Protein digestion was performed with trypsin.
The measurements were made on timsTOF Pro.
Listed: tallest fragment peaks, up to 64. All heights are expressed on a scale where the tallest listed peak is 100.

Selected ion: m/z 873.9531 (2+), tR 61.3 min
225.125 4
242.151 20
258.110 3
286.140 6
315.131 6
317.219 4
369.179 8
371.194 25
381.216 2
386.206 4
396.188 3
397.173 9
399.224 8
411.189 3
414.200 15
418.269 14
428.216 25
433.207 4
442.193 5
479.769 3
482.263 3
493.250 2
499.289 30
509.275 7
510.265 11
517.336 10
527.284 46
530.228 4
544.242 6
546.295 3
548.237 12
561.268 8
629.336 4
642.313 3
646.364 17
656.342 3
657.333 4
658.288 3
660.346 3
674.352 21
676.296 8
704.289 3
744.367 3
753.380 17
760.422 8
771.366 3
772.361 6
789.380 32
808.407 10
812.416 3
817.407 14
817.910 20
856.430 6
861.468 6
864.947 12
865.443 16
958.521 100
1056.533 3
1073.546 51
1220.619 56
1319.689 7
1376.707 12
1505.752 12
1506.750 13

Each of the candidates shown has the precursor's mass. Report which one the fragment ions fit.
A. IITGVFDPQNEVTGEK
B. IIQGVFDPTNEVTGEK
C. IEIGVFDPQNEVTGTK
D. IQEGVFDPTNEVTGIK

Answer: D (IQEGVFDPTNEVTGIK).

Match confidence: 99%
Identified fragments: b2-NH3 at 225.125, b2 at 242.151, internal QE at 258.110, internal EGV at 286.140, internal QEG at 315.131, y3 at 317.219, b3 at 371.194, b4-NH3 at 411.189, internal QEGV at 414.200, y4 at 418.269, b4 at 428.216, internal EGVF at 433.207, internal PTNE at 442.193, y9^2 at 479.769, a5 at 499.289, b5-H2O at 509.275, y5 at 517.336, b5 at 527.284, internal PTNEVT at 642.313, b6-H2O at 656.342, y12^2 at 660.346, b6 at 674.352, y14-H2O^2 at 744.367, y14^2 at 753.380, y7 at 760.422, b7-H2O at 771.366, b7 at 789.380, y15-H2O^2 at 808.407, y15^2 at 817.407, y15^2 isotope at 817.910, y8 at 861.468, p-H2O^2 at 864.947, p-NH3^2 at 865.443, y9 at 958.521, y10-NH3 at 1056.533, y10 at 1073.546, y11 at 1220.619, y12 at 1319.689, y13 at 1376.707, y14 at 1505.752, y14 isotope at 1506.750